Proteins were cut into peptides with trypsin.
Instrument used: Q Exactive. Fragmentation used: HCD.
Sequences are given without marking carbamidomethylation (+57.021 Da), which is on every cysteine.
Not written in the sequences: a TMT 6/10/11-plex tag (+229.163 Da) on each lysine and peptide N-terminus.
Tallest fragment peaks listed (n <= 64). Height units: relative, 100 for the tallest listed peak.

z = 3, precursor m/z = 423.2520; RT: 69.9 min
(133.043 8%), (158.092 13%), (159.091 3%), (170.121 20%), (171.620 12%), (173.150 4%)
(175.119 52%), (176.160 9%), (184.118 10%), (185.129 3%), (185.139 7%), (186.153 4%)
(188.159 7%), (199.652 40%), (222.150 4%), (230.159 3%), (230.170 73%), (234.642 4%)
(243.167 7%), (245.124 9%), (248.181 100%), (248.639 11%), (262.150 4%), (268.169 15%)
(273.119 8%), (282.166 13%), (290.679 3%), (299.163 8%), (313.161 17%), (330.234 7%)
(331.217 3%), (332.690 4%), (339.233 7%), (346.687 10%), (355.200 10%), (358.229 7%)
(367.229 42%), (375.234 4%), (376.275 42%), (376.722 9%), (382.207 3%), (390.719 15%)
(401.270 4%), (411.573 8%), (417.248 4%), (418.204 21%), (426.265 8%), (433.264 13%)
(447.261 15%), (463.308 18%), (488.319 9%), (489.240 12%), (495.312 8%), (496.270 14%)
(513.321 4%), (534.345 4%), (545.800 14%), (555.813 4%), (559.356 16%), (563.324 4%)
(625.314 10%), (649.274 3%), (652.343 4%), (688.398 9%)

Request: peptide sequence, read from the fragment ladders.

Neutral precursor mass: 1266.734 Da, from m/z 423.2520 at charge 3+.

y series, C-terminal residue first, counted from water plus a proton (19.018):
y1 175.119: +156.101 = R
y2 262.150: +87.031 = S
y3 375.234: +113.084 = L/I
y4 488.319: +113.085 = L/I
y5 559.356: +71.037 = A
y6 688.398: +129.042 = E
Taking the last y ion from MH+ leaves 579.34 = a gap of unknown composition

The steps fix [gap 579.34]EALLSR, where a mass stands for residues that they leave open. Each L may be isoleucine.

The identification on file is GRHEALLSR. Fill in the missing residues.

- (tmt)-GRH: calculated 579.344, observed 579.34
Total: 1266.736 Da calculated, 1266.734 Da from the precursor.

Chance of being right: 99%
Marked peaks: 230.170 = tag ion, 175.119 = y1, 559.356 = y5, 447.261 = b6(2+), 390.719 = b5(2+), 158.092 = y1-NH3, 282.166 = b3-NH3(2+), 355.200 = b4(2+), 346.687 = b4-NH3(2+), 488.319 = y4, 688.398 = y6, 245.124 = y2-NH3, 426.265 = b2-NH3, 563.324 = b3-NH3, 417.248 = prec-H2O(3+), 375.234 = y3, 222.150 = b2(2+), 262.150 = y2, 382.207 = b5-NH3(2+), 290.679 = b3(2+)